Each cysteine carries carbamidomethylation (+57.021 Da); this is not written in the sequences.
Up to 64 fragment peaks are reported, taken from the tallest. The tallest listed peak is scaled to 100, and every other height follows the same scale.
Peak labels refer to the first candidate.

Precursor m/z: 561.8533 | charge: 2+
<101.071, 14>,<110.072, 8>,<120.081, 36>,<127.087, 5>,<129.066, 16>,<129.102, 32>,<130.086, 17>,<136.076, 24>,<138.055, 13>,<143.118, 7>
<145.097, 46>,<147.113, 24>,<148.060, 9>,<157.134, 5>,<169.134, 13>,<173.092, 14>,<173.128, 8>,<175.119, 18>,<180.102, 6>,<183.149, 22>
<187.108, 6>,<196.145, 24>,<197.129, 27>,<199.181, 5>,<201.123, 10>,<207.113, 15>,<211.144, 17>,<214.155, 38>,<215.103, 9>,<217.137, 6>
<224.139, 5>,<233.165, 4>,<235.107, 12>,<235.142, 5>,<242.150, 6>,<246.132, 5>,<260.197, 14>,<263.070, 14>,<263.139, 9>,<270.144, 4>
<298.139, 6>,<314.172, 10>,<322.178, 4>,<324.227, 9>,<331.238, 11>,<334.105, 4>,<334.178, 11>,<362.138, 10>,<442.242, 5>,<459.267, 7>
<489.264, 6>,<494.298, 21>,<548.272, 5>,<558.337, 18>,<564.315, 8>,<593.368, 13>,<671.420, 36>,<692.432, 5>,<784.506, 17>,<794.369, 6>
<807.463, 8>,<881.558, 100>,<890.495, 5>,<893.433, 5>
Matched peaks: 175.119 y1 +R; 459.267 y4 +QGV; 558.337 y5 +V; 671.420 y6 +L; 784.506 y7 +L; 881.558 y8 +P; 242.150 b2 +QI; 442.242 y4-NH3; 224.139 b2-H2O; 322.178 b3-NH3; 101.071 a1; 214.155 a2; 324.227 internal-IPL
Best candidate: QIPLLVQGVR
Posterior probability: 0.99
Theoretical neutral mass: 1121.6921 Da
Precursor mass error: -0.0 ppm
Explained intensity: 31%
Bond coverage: 6 of 9
Neutral mass: 1121.692 Da
Peptide ends: one end was not made by the enzyme
Order not shown by the fragments: Q1-I2, Q7-V9

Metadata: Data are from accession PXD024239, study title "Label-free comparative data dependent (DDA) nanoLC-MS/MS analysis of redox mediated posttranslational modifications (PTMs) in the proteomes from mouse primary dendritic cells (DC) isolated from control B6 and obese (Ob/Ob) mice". This sample is of Mus musculus origin. The protease used was trypsin. Instrument | Q Exactive HF.